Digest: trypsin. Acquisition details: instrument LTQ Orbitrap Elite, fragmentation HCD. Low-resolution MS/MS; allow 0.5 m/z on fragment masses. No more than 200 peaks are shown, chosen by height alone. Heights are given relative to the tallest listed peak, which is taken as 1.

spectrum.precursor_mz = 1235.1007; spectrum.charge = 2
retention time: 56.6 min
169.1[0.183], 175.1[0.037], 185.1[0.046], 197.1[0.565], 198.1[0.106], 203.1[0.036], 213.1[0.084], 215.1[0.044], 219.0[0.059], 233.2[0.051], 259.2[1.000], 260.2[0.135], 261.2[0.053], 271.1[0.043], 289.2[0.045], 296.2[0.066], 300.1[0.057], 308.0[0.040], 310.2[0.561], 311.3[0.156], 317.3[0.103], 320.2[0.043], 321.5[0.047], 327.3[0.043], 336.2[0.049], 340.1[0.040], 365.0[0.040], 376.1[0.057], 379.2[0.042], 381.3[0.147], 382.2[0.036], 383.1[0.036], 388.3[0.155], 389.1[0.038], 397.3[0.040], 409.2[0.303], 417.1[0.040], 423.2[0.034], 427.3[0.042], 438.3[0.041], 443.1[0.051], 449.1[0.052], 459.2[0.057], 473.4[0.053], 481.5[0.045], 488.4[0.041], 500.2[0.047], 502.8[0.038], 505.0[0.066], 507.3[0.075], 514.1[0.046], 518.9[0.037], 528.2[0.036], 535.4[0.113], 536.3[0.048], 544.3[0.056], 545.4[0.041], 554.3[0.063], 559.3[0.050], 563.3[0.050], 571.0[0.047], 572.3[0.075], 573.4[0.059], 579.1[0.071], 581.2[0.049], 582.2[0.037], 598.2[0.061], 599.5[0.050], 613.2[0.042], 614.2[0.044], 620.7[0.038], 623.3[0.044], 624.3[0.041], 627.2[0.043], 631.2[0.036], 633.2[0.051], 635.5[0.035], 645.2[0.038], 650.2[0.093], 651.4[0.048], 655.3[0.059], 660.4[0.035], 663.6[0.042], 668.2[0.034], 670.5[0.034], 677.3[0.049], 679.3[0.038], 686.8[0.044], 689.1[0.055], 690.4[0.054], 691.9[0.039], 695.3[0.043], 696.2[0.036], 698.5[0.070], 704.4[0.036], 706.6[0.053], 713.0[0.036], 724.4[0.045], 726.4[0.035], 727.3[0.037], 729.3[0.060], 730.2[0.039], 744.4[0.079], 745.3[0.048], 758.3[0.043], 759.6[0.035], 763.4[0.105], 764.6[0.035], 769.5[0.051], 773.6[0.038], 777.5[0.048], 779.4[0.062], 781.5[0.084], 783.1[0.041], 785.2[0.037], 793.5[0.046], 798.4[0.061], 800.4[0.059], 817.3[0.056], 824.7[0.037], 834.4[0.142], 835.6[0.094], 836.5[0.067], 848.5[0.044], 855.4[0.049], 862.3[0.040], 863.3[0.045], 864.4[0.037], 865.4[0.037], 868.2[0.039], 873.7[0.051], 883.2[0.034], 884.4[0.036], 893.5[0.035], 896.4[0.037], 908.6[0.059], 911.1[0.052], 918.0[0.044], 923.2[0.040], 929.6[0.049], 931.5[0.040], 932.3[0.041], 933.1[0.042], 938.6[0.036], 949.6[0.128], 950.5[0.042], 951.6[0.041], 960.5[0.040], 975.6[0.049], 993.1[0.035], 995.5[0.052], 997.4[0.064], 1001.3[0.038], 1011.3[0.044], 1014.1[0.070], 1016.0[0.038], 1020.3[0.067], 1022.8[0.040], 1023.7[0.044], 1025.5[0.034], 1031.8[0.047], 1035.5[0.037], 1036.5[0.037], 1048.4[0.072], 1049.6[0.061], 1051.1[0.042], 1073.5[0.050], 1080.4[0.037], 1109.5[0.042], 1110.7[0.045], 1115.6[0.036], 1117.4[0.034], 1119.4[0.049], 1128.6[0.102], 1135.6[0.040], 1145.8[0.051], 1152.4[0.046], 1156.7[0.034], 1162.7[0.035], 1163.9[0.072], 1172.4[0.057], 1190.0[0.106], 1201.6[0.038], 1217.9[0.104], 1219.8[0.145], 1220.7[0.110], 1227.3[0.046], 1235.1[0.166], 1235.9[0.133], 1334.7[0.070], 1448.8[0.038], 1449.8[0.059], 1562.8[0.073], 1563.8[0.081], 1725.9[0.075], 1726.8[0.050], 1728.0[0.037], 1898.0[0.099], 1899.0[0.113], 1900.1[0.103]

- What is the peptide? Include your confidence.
  PVIVYGDYNNDGNVDALDFAGLK - high

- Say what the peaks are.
  169.1 → a2
197.1 → b2
259.2 → y5-H2O(2+)
260.2 → y2
310.2 → b3
317.3 → y3
381.3 → a4
388.3 → y4
389.1 → y4 13C
409.2 → b4
535.4 → y5
536.3 → y5 13C
554.3 → b5-H2O
572.3 → b5
650.2 → y6
726.4 → b7-H2O
744.4 → b7
745.3 → b7 13C
763.4 → y7
764.6 → y7 13C
834.4 → y8
835.6 → y8 13C
931.5 → y9-H2O
949.6 → y9
950.5 → y9 13C
1135.6 → b10
1162.7 → y11
1219.8 → y12
1220.7 → y12 13C
1334.7 → y13
1562.8 → y15
1563.8 → y15 13C
1725.9 → y16
1726.8 → y16 13C
1898.0 → y18
1899.0 → y18 13C

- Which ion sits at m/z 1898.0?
  m/z 1898.0 = y18; the last 18 residues (GDYNNDGNVDALDFAGLK), charge 1+.

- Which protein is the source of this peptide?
  Endoglucanase A (celCCA, P17901, Ruminiclostridium cellulolyticum), residues 409 to 431.

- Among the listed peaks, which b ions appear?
  b2, b3, b4, b5, b7 and b10.

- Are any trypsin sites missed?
  No missed sites.